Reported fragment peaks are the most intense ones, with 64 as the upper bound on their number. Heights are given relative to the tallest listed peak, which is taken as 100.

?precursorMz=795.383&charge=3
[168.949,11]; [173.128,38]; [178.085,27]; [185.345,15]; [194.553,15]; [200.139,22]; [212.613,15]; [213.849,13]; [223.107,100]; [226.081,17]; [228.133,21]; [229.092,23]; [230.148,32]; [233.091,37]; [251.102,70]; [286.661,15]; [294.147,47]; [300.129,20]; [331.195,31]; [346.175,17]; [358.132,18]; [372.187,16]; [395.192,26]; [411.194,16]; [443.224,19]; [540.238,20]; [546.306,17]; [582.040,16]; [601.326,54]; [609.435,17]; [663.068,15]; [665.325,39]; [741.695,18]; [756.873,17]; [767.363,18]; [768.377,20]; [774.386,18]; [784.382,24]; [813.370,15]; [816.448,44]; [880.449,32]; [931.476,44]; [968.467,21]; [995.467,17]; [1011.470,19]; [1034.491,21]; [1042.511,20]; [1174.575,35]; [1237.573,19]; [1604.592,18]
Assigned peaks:
y2: 294.147
y3: 395.192
y6: 665.325
y8: 880.449
y9: 995.467
y11: 1237.573
b2: 251.102
b9: 1034.491
y2-CH4SO: 230.148
y3-CH4SO: 331.195
y6-CH4SO: 601.326
y8-CH4SO: 816.448
y9-CH4SO: 931.476
b2-H2O: 233.091
b3-H2O: 346.175
b7-NH3: 774.386
a2: 223.107
int NNA: 300.129
int NQD: 358.132
int KEN: 372.187
int NAKE: 443.224
Likeliest peptide: YSLNNAKENINQDSKGNVTM(+15.99)K
Probability correct: 90%
Modified residues: oxidation on M20
Chemical formula: C98H162N30O37S
Monoisotopic mass: 2383.1438 Da
Protein's organism: Flavobacterium johnsoniae
Precursor neutral mass: 2383.127 Da

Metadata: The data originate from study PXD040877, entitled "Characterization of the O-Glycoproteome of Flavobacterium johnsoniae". Sampled organism(s): Flavobacterium johnsoniae UW101. Sample details: strain: UW101; material: soluble fraction; extract: SDS-PAGE gel bands, trypsin digest. Proteins were proteolysed with trypsin. The instrument in this experiment was Orbitrap Fusion Lumos.